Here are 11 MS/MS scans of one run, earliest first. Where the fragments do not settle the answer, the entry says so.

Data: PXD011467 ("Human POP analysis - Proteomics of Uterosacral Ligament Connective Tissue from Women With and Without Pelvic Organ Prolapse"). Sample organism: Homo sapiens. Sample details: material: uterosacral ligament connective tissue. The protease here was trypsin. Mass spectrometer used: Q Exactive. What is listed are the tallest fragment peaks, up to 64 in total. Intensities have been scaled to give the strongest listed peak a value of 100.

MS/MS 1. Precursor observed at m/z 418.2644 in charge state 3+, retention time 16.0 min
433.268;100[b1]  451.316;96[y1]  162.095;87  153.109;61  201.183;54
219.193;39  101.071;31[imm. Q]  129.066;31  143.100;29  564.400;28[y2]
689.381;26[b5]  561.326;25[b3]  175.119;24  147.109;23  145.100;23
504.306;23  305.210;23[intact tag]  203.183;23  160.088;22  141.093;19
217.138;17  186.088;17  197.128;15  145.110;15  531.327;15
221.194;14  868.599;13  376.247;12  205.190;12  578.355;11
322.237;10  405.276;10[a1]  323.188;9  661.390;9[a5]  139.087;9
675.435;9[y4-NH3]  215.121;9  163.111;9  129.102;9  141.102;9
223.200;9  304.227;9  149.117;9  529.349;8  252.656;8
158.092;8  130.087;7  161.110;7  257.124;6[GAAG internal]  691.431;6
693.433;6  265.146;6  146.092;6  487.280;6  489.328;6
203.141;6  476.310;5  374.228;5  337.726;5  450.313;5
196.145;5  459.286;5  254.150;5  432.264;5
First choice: [iTRAQ8plex]-QGAAGLK[iTRAQ8plex]
P(correct): 40%
Could also be: [iTRAQ8plex]-QAGAGLK[iTRAQ8plex] (5%)

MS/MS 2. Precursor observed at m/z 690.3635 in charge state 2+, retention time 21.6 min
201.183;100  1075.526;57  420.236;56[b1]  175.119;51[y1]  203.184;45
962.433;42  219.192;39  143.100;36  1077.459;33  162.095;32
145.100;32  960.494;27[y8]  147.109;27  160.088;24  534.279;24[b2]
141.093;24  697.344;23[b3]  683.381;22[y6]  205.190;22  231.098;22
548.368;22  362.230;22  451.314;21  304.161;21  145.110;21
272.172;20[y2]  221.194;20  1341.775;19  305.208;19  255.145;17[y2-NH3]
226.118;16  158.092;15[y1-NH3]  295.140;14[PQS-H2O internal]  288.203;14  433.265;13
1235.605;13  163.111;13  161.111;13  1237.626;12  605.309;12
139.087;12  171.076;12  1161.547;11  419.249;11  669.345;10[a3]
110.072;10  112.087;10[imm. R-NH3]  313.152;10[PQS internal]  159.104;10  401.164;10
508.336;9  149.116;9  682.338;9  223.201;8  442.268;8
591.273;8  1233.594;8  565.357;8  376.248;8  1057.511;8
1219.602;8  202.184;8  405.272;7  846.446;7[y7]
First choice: [iTRAQ8plex]-DNYPQSVPR
P(correct): 65%

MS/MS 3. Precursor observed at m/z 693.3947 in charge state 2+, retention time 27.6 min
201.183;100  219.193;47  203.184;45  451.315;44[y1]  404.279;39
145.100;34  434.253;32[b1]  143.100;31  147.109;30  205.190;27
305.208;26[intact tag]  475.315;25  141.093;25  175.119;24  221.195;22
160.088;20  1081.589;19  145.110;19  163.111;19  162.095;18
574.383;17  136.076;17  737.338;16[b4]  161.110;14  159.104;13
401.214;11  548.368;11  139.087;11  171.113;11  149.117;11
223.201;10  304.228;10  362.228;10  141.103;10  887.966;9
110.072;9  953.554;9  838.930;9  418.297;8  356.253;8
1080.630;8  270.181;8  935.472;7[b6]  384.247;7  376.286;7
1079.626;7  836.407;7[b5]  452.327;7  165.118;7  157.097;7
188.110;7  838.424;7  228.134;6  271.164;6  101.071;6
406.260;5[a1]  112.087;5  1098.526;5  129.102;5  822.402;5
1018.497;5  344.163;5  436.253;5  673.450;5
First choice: [iTRAQ8plex]-EGMDVVK[iTRAQ8plex]
P(correct): 60%

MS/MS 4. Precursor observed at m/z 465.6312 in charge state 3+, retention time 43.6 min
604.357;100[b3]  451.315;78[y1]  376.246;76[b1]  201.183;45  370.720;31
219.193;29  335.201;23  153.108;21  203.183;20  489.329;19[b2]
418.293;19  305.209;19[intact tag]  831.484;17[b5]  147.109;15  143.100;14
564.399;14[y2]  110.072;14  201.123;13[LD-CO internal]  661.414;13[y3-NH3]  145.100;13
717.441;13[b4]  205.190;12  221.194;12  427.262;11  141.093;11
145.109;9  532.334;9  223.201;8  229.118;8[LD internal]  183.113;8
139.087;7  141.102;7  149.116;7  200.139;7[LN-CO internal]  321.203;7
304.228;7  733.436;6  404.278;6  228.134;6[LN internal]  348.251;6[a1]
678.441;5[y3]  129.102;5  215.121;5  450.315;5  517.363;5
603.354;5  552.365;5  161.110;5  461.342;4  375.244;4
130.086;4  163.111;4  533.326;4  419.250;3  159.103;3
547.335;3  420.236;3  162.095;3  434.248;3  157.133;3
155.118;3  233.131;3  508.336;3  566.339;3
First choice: [iTRAQ8plex]-ALDLNLK[iTRAQ8plex]
P(correct): 85%

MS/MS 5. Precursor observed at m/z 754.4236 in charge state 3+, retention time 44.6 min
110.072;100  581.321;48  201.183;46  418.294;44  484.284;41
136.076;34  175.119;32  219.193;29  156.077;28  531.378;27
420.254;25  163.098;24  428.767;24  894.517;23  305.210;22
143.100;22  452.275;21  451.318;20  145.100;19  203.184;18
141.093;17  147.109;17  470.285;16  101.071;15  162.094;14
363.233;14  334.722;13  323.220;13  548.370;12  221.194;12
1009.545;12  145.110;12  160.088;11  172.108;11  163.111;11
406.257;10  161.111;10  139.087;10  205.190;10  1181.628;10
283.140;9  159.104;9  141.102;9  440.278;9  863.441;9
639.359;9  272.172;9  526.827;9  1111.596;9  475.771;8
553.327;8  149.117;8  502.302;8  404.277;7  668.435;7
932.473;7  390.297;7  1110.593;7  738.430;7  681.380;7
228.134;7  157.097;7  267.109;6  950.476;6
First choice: unknown

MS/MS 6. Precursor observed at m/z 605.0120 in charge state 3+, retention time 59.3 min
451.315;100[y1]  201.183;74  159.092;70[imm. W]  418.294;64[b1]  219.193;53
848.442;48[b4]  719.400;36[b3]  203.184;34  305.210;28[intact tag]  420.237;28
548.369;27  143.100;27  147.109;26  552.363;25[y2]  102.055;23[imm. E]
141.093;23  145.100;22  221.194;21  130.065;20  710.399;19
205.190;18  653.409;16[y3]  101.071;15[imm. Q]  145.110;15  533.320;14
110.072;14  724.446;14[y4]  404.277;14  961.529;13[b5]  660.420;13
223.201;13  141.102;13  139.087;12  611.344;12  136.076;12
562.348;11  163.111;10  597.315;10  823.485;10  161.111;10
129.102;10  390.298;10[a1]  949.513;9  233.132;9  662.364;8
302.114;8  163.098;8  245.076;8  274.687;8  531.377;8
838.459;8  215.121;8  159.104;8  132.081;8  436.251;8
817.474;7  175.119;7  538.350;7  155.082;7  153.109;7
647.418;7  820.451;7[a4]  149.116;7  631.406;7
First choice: [iTRAQ8plex]-LWDELQATTK[iTRAQ8plex]
P(correct): 98%

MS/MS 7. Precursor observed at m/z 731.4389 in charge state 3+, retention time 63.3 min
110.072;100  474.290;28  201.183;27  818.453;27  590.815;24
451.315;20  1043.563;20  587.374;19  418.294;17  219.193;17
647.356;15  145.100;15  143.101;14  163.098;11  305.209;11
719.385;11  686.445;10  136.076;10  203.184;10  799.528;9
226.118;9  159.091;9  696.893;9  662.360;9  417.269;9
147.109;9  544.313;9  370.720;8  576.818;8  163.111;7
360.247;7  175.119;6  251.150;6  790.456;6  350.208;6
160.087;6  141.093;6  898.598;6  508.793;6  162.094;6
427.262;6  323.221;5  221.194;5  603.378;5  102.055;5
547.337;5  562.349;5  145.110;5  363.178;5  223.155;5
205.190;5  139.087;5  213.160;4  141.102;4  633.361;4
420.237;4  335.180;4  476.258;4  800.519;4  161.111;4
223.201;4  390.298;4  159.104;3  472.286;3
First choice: no confident match

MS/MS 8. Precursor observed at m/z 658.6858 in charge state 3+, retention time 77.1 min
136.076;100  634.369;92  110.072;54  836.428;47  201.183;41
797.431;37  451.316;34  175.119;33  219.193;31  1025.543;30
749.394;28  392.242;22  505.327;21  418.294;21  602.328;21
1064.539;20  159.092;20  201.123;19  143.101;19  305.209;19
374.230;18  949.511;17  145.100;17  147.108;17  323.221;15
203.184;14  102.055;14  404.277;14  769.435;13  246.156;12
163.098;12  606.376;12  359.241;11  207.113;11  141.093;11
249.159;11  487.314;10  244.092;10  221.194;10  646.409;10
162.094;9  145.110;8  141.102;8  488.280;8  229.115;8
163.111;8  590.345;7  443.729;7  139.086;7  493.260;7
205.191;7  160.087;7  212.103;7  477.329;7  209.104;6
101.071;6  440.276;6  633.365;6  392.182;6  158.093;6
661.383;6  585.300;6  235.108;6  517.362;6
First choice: unidentified

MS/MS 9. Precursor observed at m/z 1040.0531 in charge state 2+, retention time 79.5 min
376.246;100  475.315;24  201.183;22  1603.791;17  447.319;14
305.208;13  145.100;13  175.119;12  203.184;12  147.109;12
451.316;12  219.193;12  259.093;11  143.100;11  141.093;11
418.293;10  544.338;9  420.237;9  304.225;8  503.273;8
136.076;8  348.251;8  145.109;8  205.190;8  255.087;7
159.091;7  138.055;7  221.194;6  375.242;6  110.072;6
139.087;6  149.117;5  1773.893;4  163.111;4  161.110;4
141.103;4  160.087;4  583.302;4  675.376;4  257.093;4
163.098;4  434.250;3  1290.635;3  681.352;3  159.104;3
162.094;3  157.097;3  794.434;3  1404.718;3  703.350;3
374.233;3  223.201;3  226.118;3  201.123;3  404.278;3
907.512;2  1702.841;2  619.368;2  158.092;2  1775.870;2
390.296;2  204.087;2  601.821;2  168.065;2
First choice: unassigned

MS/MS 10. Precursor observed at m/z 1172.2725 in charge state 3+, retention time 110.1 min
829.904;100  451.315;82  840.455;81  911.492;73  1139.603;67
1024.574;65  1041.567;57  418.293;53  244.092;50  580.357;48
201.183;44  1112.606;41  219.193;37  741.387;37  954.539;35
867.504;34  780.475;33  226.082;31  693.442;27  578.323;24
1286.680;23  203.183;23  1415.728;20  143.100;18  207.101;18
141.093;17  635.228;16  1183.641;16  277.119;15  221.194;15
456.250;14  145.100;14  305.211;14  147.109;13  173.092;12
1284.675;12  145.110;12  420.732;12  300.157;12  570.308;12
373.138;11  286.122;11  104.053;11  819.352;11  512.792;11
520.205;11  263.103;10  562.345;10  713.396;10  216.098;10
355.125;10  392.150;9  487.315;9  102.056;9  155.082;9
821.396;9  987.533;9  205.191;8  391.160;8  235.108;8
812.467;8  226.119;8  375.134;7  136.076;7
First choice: not identified

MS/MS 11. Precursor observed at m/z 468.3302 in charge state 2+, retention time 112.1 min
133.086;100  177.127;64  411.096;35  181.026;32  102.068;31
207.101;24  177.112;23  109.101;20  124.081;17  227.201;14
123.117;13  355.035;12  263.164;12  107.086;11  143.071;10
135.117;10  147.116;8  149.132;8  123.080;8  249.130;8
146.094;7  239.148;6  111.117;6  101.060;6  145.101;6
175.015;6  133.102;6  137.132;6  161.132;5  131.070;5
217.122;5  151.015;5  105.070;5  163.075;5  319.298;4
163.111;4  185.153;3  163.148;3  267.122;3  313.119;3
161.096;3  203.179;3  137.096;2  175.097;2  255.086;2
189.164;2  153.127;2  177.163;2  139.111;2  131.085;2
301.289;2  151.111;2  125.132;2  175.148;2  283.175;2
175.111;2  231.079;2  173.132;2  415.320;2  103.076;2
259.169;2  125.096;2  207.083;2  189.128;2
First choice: no reliable match